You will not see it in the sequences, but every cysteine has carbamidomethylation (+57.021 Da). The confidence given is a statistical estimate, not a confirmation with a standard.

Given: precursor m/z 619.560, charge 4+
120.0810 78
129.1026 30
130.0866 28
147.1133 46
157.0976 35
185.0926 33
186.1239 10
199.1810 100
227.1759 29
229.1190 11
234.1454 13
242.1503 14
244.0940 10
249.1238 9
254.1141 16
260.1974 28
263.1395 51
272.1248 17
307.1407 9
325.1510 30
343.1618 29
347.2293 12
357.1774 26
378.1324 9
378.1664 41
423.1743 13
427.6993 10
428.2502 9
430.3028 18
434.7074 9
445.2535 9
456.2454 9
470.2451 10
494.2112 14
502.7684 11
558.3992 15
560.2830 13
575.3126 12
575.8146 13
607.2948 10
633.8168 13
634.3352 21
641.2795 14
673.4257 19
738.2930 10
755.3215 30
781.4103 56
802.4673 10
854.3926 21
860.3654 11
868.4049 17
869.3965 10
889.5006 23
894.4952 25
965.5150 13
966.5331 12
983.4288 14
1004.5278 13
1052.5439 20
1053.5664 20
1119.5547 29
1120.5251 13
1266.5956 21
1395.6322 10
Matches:
  ILNNGHAFNVEFDDSQ[+0.9840]DKAVLK	firm
Mods: deamidation on Q16
Monoisotopic mass: 2474.2078 Da
Share of listed intensity explained: 44%
Bond coverage: 11 of 21
Protein match: Carbonic anhydrase 2 (CA2, P00918)
Taxon: Homo sapiens
Assignments: 120.0810 -> F immonium; 129.1026 -> y1-H2O; 130.0866 -> y1-NH3; 147.1133 -> y1; 199.1810 -> a2; 227.1759 -> b2; 260.1974 -> y2; 325.1510 -> int NVE-H2O; 343.1618 -> int NVE; 378.1324 -> int FDD; 423.1743 -> int NNGH; 430.3028 -> y4; 445.2535 -> y8²⁺; 502.7684 -> y9²⁺; 558.3992 -> y5; 560.2830 -> y10²⁺; 633.8168 -> y11²⁺; 673.4257 -> y6; 802.4673 -> y7; 889.5006 -> y8; 1004.5278 -> y9; 1119.5547 -> y10

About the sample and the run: In terms of species, the sample is from Homo sapiens. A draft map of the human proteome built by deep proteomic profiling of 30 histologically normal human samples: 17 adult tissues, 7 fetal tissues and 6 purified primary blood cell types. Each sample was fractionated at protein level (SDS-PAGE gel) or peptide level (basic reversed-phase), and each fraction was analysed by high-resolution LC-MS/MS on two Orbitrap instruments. Digestion of the proteins employed trypsin. Fragmentation = HCD.